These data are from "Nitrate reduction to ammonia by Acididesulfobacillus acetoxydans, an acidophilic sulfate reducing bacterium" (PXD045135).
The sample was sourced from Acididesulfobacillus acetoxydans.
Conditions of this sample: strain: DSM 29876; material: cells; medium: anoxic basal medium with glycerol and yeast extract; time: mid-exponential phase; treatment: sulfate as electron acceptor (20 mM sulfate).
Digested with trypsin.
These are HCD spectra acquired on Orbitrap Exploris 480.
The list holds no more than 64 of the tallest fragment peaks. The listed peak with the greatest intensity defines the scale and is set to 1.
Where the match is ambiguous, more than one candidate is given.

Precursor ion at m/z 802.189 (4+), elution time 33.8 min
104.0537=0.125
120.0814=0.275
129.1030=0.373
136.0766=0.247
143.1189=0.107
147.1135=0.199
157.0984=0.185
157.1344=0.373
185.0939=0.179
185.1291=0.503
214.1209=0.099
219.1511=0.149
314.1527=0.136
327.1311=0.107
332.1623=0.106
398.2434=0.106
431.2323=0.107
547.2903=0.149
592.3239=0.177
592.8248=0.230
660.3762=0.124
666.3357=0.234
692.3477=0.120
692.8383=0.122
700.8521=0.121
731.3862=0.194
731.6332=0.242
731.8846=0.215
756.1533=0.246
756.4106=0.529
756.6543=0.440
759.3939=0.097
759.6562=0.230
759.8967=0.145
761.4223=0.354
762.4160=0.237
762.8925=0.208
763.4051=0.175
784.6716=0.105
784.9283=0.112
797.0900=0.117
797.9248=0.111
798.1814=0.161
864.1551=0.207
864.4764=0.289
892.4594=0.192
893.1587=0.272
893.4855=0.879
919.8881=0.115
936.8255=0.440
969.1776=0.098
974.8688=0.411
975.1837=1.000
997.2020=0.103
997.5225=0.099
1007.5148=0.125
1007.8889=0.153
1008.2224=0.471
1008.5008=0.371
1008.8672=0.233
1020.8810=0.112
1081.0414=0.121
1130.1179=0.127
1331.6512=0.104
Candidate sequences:
1. ALVNMSGFKAGGLRLPLVDATEGEREYLAK (prob. 60%)
2. other (prob. 40%)
Observed mass: 3204.727 Da
Labelled peaks: {"104.0537": "imm. M", "120.0814": "imm. F", "129.1030": "y1-H2O+", "136.0766": "imm. Y", "147.1135": "y1+", "157.1344": "a2+", "185.1291": "b2+", "398.2434": "b4+", "731.3862": "y27++++", "731.6332": "y27++++ 13C", "731.8846": "y27++++ 13C2", "756.1533": "y28++++", "756.4106": "y28++++ 13C", "761.4223": "y6-H2O+", "762.4160": "y6-NH3+", "797.9248": "precursor-NH3++++", "798.1814": "precursor-NH3++++ 13C", "893.1587": "y25+++", "893.4855": "y16-H2O++", "936.8255": "y26+++"}